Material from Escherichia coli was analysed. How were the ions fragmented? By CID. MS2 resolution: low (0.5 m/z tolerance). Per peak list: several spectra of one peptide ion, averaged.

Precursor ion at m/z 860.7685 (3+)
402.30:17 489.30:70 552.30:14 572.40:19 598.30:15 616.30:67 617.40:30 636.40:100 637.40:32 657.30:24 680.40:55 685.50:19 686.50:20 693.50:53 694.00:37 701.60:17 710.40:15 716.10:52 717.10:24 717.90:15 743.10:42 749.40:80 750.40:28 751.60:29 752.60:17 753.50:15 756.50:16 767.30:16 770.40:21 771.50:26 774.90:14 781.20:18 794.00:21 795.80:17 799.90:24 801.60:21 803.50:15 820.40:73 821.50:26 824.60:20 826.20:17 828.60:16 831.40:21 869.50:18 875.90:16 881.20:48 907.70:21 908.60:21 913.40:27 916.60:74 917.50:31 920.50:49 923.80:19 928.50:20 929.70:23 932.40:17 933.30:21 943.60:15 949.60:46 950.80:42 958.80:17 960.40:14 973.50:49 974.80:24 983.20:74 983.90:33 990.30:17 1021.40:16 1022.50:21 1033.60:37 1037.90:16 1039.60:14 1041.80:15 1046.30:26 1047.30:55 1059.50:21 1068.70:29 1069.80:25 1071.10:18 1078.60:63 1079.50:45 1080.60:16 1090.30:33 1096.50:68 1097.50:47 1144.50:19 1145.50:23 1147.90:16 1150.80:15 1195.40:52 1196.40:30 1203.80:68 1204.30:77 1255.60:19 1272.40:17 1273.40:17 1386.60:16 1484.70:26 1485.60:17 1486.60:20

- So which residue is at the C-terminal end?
  The residue is arginine (R).

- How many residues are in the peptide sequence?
  Its length is 23 residues.

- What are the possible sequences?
  AM(ox)VQGITQNNAQIVFEALM(ox)SNLR (very strong)

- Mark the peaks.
  402.30: y3
489.30: y4
636.40: y5
749.40: y6
820.40: y7
949.60: y8
1096.50: y9
983.20: y17^2
1039.60: y18^2
616.30: b6
1144.50: b11
693.50: b13^2
1484.70: b14
743.10: b14^2
881.20: b16^2
916.60: b17^2
1090.30: b20^2
1203.80: b22^2
598.30: b6-H2O or y10^2
932.40: y8-NH3 or y16^2
1255.60: y22^2 or b12-NH3
617.40: b6 iso1
637.40: y5 iso1
750.40: y6 iso1
821.50: y7 iso1
1097.50: y9 iso1
1485.60: b14 iso1

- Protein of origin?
  Periplasmic chaperone PpiD (ppiD, P0ADY1), residues 587 to 609.

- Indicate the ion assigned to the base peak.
  m/z 636.40 is due to y5, that is, the last 5 residues (MSNLR), charge 1+.

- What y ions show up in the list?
  y3, y4, y5, y6, y7, y8, y9, y17 and y18.

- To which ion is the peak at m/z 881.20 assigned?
  m/z 881.20, ion b16^2, the first 16 residues (AMVQGITQNNAQIVFE), charge 2+.